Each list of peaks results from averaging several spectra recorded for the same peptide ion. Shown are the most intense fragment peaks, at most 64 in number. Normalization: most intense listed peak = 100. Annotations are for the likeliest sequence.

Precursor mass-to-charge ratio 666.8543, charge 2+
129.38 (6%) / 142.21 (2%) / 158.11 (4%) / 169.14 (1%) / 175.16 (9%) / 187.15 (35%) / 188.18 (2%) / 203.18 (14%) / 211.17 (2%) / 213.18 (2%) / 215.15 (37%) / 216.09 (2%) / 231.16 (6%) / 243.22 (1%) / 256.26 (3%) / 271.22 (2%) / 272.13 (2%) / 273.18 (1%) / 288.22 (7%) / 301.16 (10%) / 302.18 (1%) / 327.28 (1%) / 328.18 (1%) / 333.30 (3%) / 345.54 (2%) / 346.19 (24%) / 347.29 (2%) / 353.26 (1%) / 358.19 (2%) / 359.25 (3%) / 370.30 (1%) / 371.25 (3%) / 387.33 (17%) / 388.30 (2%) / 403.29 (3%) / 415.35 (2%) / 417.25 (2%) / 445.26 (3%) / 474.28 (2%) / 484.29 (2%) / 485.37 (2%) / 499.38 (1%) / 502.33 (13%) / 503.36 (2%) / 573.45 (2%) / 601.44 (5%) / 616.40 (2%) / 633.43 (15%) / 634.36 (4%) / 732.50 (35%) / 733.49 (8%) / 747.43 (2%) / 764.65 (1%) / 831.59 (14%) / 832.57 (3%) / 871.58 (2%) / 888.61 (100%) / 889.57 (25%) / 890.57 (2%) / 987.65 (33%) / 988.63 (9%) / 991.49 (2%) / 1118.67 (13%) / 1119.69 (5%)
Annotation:
m/z 175.16: y1
m/z 288.22: y2
m/z 387.33: y3
m/z 633.43: y5
m/z 732.50: y6
m/z 831.59: y7
m/z 888.61: y8
m/z 987.65: y9
m/z 1118.67: y10
m/z 215.15: b2
m/z 346.19: b3
m/z 445.26: b4
m/z 601.44: b6
m/z 158.11: y1-NH3
m/z 271.22: y2-NH3
m/z 871.58: y8-NH3
m/z 187.15: a2
m/z 502.33: b5 or y4
m/z 388.30: y3 isotope
m/z 634.36: y5 isotope
m/z 733.49: y6 isotope
m/z 832.57: y7 isotope
m/z 889.57: y8 isotope
m/z 988.63: y9 isotope
m/z 1119.69: y10 isotope
Suggested sequence: DVMVGVVMDVLR
Match probability: 0.99
Alternatives: none
Elemental formula: C57H101N15O17S2
Cleavages seen: 9 of 11
Residues whose order the peaks leave open: D1-V2, M8-D9

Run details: The sample comes from Zea mays. Peptide fragmentation: HCD. The fragment scans are low resolution (about ±0.5 m/z).